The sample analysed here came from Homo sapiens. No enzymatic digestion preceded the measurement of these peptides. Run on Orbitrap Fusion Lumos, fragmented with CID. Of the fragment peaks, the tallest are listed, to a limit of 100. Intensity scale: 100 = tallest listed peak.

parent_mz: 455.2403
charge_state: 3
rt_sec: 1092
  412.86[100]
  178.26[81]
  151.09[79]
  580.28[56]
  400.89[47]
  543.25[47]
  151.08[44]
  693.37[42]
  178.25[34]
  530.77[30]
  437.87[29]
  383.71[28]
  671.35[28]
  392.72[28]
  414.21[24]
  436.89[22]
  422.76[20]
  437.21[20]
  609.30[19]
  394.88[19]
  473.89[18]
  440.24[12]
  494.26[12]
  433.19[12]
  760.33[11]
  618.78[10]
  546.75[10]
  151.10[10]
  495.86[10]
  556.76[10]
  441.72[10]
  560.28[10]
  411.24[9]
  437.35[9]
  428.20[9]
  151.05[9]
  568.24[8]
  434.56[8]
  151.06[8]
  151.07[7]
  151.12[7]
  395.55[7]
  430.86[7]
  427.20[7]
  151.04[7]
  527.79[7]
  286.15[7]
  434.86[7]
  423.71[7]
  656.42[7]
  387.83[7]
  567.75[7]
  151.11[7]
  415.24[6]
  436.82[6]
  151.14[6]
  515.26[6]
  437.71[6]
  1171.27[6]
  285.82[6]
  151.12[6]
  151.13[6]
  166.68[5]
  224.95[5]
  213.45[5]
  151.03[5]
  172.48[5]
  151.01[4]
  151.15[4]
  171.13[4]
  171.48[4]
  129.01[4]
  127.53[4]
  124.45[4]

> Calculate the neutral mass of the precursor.
In daltons, 1362.699, from (m/z − 1.00728) × 3.

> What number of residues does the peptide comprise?
Length: 10 residues.

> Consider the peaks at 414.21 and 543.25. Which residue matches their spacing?
The step is 129.04; glutamate (E) has residue mass 129.04 and matches it.

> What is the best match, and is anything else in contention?
REQEKLNRQY (99%)

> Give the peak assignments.
* 286.15 = b2
* 383.71 = b6-H2O++
* 392.72 = b6++
* 411.24 = y6++
* 414.21 = b3
* 515.26 = a4
* 527.79 = b8++
* 543.25 = b4
* 580.28 = y4
* 671.35 = b5
* 693.37 = y5

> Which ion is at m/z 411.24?
Identity of m/z 411.24: y6++ - the last 6 residues (KLNRQY), charge 2+.

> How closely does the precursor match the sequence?
m/z (calc) = 455.2407; error = -1.0 ppm.

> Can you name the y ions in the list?
y4, y5 and y6.

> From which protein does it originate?
N-acetyllactosaminide beta-1,3-N-acetylglucosaminyltransferase 2 (B3GNT2, Q9NY97), residues 61 to 70.